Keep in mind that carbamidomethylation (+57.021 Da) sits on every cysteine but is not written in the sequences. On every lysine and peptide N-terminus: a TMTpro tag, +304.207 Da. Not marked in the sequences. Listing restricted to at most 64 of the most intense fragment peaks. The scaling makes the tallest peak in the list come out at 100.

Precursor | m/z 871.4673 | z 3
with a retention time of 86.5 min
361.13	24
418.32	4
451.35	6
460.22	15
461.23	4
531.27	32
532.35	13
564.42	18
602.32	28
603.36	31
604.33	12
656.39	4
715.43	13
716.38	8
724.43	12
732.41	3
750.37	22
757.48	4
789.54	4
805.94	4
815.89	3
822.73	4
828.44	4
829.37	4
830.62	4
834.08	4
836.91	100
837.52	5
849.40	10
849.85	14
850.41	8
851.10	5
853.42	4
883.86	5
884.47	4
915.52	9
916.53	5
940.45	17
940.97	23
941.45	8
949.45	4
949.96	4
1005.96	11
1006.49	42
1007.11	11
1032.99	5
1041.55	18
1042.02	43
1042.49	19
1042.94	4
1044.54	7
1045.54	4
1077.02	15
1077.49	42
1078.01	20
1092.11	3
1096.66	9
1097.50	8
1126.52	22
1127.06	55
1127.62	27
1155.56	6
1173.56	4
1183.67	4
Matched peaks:
m/z 361.13: y3
m/z 460.22: y4
m/z 531.27: y5
m/z 602.32: y6
m/z 715.43: y7
m/z 828.44: y8
m/z 915.52: y9
m/z 1044.54: y10
m/z 418.32: b1
m/z 603.36: b3
m/z 757.48: b5
m/z 1096.66: b8
m/z 1183.67: b9
m/z 656.39: b11^2
m/z 849.85: b14^2
m/z 949.45: b16^2
m/z 1006.49: b17^2
m/z 1042.02: b18^2
m/z 1077.49: b19^2
m/z 1127.06: b20^2
m/z 837.52: b6-17
m/z 940.45: b16-18^2
m/z 750.37: y15-17^2 or y15-18^2
m/z 461.23: y4 13C
m/z 604.33: b3 13C
m/z 916.53: y9 13C
m/z 1045.54: y10 13C
m/z 1097.50: b8 13C
Putative peptide: INAPGPELSGAEQESLLAAVGER
How sure: secure, 99%
Mods: only the fixed ones
Matched intensity: 52%
Bonds covered: 14 of 22
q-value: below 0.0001

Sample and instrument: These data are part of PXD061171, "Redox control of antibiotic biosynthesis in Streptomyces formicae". Sample source (organism): Streptomyces formicae. Sample details: material: whole-cell biomass; medium: SFM agar; time: 5 days growth. The peptides come from proteins digested with trypsin. The instrument was Orbitrap Eclipse, and the fragmentation method was CID. Fragment tolerance: 0.5 m/z.